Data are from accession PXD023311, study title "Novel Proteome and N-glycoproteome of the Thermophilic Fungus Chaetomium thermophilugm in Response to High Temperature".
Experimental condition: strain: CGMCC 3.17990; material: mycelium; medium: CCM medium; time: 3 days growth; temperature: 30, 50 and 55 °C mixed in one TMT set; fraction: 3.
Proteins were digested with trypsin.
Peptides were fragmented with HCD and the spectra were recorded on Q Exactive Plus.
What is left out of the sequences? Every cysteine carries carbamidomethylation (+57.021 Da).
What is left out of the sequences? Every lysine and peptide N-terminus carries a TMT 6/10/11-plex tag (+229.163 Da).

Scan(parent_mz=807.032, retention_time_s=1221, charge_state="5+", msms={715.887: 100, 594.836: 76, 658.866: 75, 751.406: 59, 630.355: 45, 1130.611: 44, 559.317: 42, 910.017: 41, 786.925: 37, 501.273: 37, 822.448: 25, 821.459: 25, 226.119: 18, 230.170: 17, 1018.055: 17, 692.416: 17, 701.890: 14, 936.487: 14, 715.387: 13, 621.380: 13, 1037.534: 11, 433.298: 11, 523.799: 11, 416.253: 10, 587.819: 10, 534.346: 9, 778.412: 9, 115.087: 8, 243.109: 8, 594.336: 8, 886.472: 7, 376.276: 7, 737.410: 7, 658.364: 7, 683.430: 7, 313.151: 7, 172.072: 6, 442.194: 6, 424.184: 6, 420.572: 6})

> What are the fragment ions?
376.28 is y1 | 433.30 is y2 | 534.35 is y3 | 621.38 is y4 | 692.42 is y5 | 821.46 is y6 | 936.49 is y7 | 1037.53 is y8 | 910.02 is y13^2 | 1018.06 is y15^2 | 1130.61 is y17^2 | 416.25 is b3^2 | 523.80 is b6^2 | 559.32 is b7^2 | 594.84 is b8^2 | 630.36 is b9^2 | 658.87 is b10^2 | 715.89 is b11^2 | 751.41 is b12^2 | 786.93 is b13^2 | 822.45 is b14^2 | 886.47 is b15^2 | 778.41 is b13-NH3^2 | 172.07 is internal-GN | 226.12 is internal-QP | 243.11 is internal-AGN | 313.15 is internal-PQS | 442.19 is internal-PQSE | 683.43 is internal-PLKD | 230.17 is intact tag

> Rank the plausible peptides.
KEDSGAAAAGNAAAQPQSEPLKDVTN(deam)EASTGK
Match probability: 0.99

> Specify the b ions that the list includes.
b3, b6, b7, b8, b9, b10, b11, b12, b13, b14 and b15.